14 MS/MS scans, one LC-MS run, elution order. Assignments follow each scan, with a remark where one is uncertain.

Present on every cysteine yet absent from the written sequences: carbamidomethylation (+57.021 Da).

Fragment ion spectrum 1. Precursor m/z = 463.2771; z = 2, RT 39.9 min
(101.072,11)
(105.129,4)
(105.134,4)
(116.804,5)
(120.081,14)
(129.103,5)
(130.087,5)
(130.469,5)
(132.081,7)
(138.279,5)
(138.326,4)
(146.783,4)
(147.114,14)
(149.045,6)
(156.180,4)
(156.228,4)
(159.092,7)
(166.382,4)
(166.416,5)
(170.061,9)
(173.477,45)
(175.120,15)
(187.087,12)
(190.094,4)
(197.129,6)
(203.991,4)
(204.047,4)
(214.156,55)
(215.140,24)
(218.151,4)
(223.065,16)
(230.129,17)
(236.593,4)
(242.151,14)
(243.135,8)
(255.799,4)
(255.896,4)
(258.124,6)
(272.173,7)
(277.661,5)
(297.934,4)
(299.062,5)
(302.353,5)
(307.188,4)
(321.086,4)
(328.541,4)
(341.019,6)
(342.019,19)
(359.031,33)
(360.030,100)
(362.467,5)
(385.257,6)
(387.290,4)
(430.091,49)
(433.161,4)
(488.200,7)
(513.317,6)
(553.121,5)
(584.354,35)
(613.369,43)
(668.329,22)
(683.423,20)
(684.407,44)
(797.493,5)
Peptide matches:
* ELVAQLPR, high, 90%
Chemical formula: C41H72N12O12
Matched intensity: 16%
Backbone bonds with an ion: 6 of 7
From protein: Mechanosensitive ion channel family protein (DVU_1544, Q72BU0)
Residues: 156-163
Ion assignments: 101.072: immonium Q, 175.120: y1, 215.140: a2, 243.135: b2, 272.173: y2, 385.257: y3, 513.317: y4, 584.354: y5, 683.423: y6

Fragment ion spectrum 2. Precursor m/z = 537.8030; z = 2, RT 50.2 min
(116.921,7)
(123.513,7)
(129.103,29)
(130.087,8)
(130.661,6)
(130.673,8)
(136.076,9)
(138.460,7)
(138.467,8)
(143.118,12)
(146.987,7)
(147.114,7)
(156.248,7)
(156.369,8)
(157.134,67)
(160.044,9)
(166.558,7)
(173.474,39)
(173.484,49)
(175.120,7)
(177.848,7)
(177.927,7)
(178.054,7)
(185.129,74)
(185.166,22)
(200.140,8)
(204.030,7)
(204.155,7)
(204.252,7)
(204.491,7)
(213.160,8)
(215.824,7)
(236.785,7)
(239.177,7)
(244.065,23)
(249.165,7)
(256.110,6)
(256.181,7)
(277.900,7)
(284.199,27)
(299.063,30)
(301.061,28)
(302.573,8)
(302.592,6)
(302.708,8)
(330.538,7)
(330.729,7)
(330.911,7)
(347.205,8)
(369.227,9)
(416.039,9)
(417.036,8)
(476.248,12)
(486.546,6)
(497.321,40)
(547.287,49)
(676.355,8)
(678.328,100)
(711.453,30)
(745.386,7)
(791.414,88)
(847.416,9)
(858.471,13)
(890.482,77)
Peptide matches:
* AIVLMAEATR, very high, 99%
Chemical formula: C46H83N13O14S
Matched intensity: 47%
Backbone bonds with an ion: 7 of 9
From protein: Methyl-accepting chemotaxis protein (DVU_3082, Q726M4)
Residues: 32-41
Ion assignments: 157.134: a2, 175.120: y1, 185.129: b2, 185.166: int IV-CO, 213.160: int IV, 284.199: b3, 347.205: y3, 476.248: y4, 547.287: y5, 678.328: y6, 791.414: y7, 890.482: y8

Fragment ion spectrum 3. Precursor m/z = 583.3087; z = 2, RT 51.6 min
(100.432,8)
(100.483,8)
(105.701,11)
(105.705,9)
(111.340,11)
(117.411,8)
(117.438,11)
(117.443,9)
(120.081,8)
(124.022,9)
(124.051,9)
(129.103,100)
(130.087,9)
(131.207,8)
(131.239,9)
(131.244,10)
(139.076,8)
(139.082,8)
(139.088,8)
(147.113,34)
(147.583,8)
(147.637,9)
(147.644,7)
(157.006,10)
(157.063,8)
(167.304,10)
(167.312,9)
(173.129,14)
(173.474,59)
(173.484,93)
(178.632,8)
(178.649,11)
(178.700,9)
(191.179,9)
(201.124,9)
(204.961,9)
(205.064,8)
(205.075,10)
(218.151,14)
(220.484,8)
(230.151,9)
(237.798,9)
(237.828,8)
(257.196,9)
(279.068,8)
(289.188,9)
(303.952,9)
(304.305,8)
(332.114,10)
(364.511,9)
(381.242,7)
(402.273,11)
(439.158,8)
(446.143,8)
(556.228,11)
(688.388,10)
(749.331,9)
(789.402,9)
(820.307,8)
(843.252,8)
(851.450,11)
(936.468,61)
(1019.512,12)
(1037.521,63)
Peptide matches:
* KTFEEELAAK, very high, 99%
Chemical formula: C52H84N12O18
Matched intensity: 37%
Backbone bonds with an ion: 7 of 9
From protein: Protein DVU_0535 (DVU_0535, P33389)
Residues: 343-352
Ion assignments: 120.081: immonium F, 129.103: y1-H2O, 130.087: y1-NH3, 147.113: y1, 201.124: y2-NH3, 218.151: y2, 230.151: b2, 289.188: y3, 402.273: y4, 789.402: y7, 936.468: y8, 1019.512: b9, 1037.521: y9

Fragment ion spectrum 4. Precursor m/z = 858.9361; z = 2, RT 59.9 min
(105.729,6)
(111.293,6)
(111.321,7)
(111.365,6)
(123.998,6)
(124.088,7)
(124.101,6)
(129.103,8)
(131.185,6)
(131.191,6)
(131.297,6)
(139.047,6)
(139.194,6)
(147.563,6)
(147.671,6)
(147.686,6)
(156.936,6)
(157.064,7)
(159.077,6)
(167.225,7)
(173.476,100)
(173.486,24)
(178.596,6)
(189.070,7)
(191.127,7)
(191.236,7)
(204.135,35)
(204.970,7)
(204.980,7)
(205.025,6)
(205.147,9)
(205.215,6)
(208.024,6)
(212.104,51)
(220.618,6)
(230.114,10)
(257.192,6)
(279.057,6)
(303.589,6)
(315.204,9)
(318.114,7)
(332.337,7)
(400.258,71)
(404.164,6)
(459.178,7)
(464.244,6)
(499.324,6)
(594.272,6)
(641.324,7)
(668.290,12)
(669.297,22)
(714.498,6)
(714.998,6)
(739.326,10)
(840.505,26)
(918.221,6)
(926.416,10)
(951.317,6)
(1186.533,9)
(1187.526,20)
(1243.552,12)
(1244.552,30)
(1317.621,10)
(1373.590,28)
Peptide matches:
* GMEASDTGKPIMVPVGK, high, 90%
Chemical formula: C73H125N19O24S2
Matched intensity: 22%
Backbone bonds with an ion: 6 of 16
From protein: ATP synthase subunit beta (atpD, Q72E04)
Residues: 72-88
Ion assignments: 129.103: y1-H2O, 189.070: b2, 204.135: y2, 318.114: b3, 400.258: y4, 499.324: y5, 840.505: y8, 1317.621: b13

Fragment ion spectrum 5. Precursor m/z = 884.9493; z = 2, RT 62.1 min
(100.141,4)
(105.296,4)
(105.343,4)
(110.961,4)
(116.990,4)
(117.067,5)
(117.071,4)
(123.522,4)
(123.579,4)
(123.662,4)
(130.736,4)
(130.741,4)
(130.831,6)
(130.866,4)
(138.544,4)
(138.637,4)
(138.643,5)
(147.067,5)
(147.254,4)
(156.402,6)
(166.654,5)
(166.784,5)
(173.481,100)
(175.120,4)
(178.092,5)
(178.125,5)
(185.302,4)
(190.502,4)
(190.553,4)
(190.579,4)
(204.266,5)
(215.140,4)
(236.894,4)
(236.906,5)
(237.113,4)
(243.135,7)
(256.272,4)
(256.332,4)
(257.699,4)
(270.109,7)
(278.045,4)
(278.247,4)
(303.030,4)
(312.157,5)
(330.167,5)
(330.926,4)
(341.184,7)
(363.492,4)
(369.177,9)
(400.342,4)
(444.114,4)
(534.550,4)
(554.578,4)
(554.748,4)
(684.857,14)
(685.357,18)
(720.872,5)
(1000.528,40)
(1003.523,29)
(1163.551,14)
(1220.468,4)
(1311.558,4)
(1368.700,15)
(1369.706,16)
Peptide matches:
* LESAPGDVPLQGMAEVR, high, 90%
Chemical formula: C75H125N21O26S
Matched intensity: 26%
Backbone bonds with an ion: 5 of 16
From protein: Glycoside hydrolase family 57 N-terminal domain-containing protein (DVU_2472, Q728Y0)
Residues: 561-577
Ion assignments: 175.120: y1, 215.140: a2, 243.135: b2, 312.157: b3-H2O, 330.167: b3, 684.857: y13++, 685.357: y13++ iso1, 1000.528: y9, 1368.700: y13, 1369.706: y13 iso1

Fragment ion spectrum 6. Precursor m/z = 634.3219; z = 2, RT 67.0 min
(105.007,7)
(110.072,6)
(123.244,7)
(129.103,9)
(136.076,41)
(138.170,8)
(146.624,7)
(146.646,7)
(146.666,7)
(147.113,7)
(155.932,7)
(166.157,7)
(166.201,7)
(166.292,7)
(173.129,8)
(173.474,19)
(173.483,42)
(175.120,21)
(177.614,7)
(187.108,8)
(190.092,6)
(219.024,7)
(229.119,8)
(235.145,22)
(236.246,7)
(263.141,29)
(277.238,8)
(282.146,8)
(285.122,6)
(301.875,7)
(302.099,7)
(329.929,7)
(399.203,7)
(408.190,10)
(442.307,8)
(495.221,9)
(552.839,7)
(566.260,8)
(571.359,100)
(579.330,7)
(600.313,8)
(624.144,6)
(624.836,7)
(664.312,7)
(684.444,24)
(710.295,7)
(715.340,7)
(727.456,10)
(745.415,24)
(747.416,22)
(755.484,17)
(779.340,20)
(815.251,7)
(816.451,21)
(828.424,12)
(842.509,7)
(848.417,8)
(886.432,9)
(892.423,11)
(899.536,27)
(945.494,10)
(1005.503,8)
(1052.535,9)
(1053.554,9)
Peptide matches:
* VYILDM[Oxidation]NLDR, very high, 99%
Chemical formula: C55H90N14O18S
Matched intensity: 23%
Backbone bonds with an ion: 5 of 9
From protein: Alanine dehydrogenase (ald, Q72EK7)
Residues: 194-203
Ion assignments: 136.076: immonium Y, 175.120: y1, 235.145: a2, 263.141: b2, 600.313: y5-CH4SO, 664.312: y5, 715.340: y6-CH4SO, 779.340: y6, 828.424: y7-CH4SO, 892.423: y7, 1005.503: y8

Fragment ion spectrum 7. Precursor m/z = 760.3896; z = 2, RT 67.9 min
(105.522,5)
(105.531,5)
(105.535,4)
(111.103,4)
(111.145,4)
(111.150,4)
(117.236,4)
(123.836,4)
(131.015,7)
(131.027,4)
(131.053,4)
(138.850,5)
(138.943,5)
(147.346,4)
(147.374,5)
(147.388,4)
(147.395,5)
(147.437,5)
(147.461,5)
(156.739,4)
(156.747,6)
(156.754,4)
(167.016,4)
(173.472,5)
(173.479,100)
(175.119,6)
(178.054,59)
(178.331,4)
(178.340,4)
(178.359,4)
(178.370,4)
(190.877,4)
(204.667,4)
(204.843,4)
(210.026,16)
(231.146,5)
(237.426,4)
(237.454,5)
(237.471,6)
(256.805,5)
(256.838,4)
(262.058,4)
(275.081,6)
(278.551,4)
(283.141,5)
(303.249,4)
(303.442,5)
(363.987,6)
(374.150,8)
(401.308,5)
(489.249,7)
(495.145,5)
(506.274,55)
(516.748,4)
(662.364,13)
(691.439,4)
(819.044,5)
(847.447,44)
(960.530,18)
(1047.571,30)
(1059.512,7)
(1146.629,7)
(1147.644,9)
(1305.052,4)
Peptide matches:
* VGGCVSLGQGVPSFR, very high, 99%
Chemical formula: C65H106N20O20S
Matched intensity: 32%
Backbone bonds with an ion: 7 of 14
From protein: Aminotransferase (DVU_0392, Q72F23)
Residues: 29-43
Ion assignments: 175.119: y1, 275.081: int GGC, 374.150: b4, 489.249: y4-NH3, 506.274: y4, 662.364: y6, 847.447: y8, 960.530: y9, 1047.571: y10, 1146.629: y11

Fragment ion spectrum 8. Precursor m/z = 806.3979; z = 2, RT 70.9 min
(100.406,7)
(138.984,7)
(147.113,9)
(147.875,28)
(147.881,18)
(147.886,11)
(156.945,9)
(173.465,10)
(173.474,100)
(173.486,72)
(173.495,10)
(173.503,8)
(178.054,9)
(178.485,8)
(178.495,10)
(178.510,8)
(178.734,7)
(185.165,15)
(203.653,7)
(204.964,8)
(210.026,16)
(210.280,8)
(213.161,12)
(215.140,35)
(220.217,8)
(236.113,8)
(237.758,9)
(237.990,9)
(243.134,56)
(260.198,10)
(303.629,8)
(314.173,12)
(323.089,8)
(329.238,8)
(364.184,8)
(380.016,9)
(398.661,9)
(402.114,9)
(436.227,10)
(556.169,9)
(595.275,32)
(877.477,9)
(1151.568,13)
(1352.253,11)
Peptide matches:
* IEAFDLQQEDYLK, high, 90%
Chemical formula: C73H110N16O25
Matched intensity: 20%
Backbone bonds with an ion: 5 of 12
From protein: Type I restriction-modification enzyme, S subunit (DVU_1705, Q72BD1)
Residues: 292-304
Ion assignments: 147.113: y1, 215.140: a2, 243.134: b2, 260.198: y2, 314.173: b3, 1151.568: y9

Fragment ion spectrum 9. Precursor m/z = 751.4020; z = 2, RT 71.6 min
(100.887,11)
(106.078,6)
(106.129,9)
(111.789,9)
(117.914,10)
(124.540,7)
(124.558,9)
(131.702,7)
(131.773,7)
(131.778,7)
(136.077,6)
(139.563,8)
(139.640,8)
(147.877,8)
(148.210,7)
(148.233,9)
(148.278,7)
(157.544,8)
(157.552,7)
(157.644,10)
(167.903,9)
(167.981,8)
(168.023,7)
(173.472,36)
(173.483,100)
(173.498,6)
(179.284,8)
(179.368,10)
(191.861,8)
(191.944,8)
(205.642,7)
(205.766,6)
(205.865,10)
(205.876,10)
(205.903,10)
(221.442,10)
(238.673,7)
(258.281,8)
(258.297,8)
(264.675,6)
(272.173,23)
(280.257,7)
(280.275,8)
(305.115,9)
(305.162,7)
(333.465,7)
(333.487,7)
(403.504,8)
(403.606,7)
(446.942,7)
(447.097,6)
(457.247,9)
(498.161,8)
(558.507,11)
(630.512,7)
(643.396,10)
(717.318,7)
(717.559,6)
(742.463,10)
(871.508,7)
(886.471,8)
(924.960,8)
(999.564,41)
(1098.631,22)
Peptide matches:
* GSGTTVQEVNQLLR, high, 90%
Chemical formula: C62H108N20O23
Matched intensity: 13%
Backbone bonds with an ion: 5 of 13
From protein: Signal recognition particle protein (ffh, Q72DT9)
Residues: 404-417
Ion assignments: 643.396: y5, 742.463: y6, 871.508: y7, 999.564: y8, 1098.631: y9

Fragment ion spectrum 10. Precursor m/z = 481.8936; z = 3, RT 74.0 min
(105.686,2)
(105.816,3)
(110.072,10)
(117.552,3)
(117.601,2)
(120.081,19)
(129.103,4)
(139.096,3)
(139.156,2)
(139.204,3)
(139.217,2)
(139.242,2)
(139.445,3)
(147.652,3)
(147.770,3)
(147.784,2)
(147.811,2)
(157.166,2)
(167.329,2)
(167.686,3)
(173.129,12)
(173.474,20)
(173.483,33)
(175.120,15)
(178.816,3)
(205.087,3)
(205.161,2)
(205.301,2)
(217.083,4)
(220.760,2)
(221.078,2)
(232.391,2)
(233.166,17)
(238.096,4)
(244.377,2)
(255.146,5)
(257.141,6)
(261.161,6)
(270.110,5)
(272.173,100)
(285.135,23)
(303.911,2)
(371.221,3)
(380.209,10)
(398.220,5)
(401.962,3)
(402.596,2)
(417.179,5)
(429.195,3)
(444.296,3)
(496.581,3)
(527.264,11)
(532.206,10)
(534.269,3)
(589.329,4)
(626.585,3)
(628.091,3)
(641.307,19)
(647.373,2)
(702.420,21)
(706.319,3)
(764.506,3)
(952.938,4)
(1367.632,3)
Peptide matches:
* HFIENPGDFDPR, very high, 99%
Chemical formula: C65H90N18O20
Matched intensity: 57%
Backbone bonds with an ion: 8 of 11
From protein: fructose-bisphosphate aldolase (fba, Q72A54)
Residues: 268-279
Ion assignments: 110.072: immonium H, 120.081: immonium F, 175.120: y1, 233.166: int FI-CO, 255.146: y2-NH3, 257.141: a2, 261.161: int FI, 270.110: int PGD, 272.173: y2, 285.135: b2, 380.209: b3-H2O, 398.220: b3, 417.179: int PGDF, 527.264: b4, 532.206: int PGDFD, 534.269: y4, 641.307: b5, 706.319: y6

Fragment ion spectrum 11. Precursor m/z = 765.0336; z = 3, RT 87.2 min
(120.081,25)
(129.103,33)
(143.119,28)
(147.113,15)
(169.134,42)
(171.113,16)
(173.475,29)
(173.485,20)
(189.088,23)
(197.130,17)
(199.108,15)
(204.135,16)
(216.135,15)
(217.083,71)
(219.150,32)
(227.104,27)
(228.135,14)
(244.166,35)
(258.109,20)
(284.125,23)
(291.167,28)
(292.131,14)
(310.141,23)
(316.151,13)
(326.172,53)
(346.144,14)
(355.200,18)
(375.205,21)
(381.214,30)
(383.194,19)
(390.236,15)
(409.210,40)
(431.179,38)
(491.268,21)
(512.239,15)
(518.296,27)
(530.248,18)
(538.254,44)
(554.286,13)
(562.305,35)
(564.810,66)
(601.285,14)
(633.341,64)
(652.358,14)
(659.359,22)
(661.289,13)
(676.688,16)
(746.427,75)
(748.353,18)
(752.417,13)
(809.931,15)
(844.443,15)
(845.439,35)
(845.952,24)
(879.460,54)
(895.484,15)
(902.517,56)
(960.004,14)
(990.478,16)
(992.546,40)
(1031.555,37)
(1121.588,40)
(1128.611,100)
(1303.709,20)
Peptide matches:
* SEVDVMMGTGGTPEGVLAACAIK, very high, 99%
Chemical formula: C95H161N25O34S3
Matched intensity: 41%
Backbone bonds with an ion: 13 of 22
From protein: Fructose-1,6-bisphosphatase (glpX, Q72BU5)
Residues: 204-226
Ion assignments: 129.103: y1-H2O, 147.113: y1, 189.088: a2, 217.083: b2, 284.125: int PEG, 316.151: b3, 346.144: int DVM, 383.194: int PEGV, 431.179: b4, 491.268: y4, 512.239: b5-H2O, 530.248: b5, 562.305: y5, 564.810: y11++, 633.341: y6, 661.289: b6, 746.427: y7, 902.517: y9, 1031.555: y10, 1128.611: y11

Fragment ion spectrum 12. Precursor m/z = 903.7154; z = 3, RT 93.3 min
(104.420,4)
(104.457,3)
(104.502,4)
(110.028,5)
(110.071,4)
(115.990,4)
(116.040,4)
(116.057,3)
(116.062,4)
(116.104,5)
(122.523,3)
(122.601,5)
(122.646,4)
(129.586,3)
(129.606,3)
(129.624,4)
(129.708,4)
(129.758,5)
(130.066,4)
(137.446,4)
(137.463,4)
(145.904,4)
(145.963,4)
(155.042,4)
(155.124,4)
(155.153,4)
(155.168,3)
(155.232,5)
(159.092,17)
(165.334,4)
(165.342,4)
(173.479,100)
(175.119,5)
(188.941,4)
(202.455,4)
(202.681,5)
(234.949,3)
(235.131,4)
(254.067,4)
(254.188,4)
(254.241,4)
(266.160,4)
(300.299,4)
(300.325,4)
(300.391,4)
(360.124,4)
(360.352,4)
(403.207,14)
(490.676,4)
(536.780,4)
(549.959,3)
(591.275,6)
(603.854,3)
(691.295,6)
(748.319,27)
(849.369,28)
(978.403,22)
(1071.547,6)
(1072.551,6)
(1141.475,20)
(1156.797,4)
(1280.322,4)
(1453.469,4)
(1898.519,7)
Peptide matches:
* KFDVTDAETSQCWYETGCQGGNR, high, 90%
Chemical formula: C112H165N33O42S2
Matched intensity: 30%
Backbone bonds with an ion: 7 of 22
From protein: Adenylylsulphate reductase, beta subunit (aprB, Q72DT3)
Residues: 145-167
Ion assignments: 159.092: immonium W, 175.119: y1, 403.207: y4, 691.295: y6, 748.319: y7, 849.369: y8, 978.403: y9, 1141.475: y10

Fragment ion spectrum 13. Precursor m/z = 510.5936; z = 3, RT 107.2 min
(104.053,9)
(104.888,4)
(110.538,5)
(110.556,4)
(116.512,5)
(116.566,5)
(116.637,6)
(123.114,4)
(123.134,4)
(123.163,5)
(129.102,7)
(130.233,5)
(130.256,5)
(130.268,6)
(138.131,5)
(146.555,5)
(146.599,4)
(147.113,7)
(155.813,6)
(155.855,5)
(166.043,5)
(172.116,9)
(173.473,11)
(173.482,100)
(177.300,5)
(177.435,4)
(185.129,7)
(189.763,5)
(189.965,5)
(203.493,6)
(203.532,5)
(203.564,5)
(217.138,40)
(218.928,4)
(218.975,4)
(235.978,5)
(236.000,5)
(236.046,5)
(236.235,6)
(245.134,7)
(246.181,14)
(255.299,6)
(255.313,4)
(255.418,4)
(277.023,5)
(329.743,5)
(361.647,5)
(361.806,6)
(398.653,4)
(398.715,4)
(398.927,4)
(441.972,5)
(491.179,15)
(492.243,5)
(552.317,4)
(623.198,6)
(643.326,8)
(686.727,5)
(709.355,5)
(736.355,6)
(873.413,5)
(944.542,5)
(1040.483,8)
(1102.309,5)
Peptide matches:
* MLALLDHPYDDVK, high, 90%
Chemical formula: C69H108N16O21S
Matched intensity: 21%
Backbone bonds with an ion: 5 of 12
From protein: PBS lyase HEAT domain protein repeat-containing protein (DVU_2077, Q72AC0)
Residues: 424-436
Ion assignments: 104.053: immonium M, 129.102: y1-H2O, 147.113: y1, 217.138: a2, 245.134: b2, 246.181: y2, 643.326: y11++, 736.355: y6, 873.413: y7

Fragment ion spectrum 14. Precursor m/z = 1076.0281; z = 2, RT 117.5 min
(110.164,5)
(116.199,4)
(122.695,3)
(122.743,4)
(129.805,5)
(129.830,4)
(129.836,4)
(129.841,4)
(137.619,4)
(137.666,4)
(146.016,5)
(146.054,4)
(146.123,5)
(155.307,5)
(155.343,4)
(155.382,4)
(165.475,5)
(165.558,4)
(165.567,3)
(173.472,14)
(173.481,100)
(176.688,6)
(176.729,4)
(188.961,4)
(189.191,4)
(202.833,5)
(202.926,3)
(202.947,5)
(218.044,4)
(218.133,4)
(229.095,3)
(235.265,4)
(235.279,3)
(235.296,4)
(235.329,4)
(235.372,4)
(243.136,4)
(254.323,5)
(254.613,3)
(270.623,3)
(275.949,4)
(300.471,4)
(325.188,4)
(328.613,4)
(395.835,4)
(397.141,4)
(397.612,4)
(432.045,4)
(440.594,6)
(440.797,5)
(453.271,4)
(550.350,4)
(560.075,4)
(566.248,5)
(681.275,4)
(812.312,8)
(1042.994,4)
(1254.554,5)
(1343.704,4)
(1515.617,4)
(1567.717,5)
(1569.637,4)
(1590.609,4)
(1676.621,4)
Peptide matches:
* AALESIALQTLDIMDCMQK, low, 60%
Ion assignments: 566.248: y4, 681.275: y5, 812.312: y6, 1254.554: y10

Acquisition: Sample organism: Nitratidesulfovibrio vulgaris str. Hildenborough. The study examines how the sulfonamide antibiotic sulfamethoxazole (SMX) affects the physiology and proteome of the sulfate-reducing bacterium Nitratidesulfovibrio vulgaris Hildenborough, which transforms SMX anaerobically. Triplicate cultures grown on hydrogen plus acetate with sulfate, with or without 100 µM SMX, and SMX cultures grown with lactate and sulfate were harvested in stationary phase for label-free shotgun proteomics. Enzyme used for proteolysis: trypsin. Peptides were fragmented with HCD and the spectra were recorded on Orbitrap Fusion.